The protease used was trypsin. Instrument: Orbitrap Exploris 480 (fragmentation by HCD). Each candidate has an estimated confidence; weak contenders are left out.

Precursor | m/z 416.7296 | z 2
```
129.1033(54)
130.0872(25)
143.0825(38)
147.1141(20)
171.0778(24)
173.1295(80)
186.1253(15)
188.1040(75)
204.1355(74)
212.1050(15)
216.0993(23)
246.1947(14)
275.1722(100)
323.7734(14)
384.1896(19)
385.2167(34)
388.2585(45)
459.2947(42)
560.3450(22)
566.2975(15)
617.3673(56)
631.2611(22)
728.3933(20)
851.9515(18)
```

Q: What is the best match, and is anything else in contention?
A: NTGTAIAGK (0.99)

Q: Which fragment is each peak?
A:
147.11: y1
204.14: y2
275.17: y3
388.26: y4
459.29: y5
560.35: y6
617.37: y7
216.10: b2
129.10: y1-H2O
130.09: y1-NH3
186.13: y2-H2O
188.10: a2